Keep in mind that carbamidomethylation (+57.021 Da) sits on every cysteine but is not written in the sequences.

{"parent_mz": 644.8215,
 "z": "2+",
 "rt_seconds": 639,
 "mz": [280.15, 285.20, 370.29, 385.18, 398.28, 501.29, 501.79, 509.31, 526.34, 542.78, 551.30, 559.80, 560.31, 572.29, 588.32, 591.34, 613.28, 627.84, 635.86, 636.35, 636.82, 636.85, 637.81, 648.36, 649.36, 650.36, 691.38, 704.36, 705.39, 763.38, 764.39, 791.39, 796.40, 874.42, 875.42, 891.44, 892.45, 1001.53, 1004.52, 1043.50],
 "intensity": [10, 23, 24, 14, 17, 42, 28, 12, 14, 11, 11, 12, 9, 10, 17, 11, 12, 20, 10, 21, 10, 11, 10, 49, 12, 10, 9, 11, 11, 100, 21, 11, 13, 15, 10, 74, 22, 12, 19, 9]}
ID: LGNLQN(+0.98)GTEDVK (98%)
Mods: deamidation on N6; Calculated monoisotopic mass: 1287.6307 Da; Precursor error: -1.7 ppm; Share of listed intensity explained: 61%; Source protein: cAMP-dependent protein kinase type 1 (TPK1, P06244); Order taken from the database: T8-D10, V11-K12
Labelled peaks:
285.20 → b3
370.29 → a4
398.28 → b4
509.31 → b5-NH3
526.34 → b5
559.80 → y10²⁺
588.32 → y11²⁺
591.34 → y5
635.86 → prec-H2O²⁺
648.36 → y6
649.36 → y6 iso1
763.38 → y7
764.39 → y7 iso1
874.42 → y8-NH3
875.42 → y8-NH3 iso1
891.44 → y8
892.45 → y8 iso1
1004.52 → y9
1043.50 → b10

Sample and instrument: organism=Saccharomyces cerevisiae. Sample conditions: strain: BY4741; material: isolated vacuoles; genotype: vps35 deletion; time: stationary phase. Digestion of the proteins employed trypsin. Fragments were measured at unit resolution, so match them within 0.5 m/z.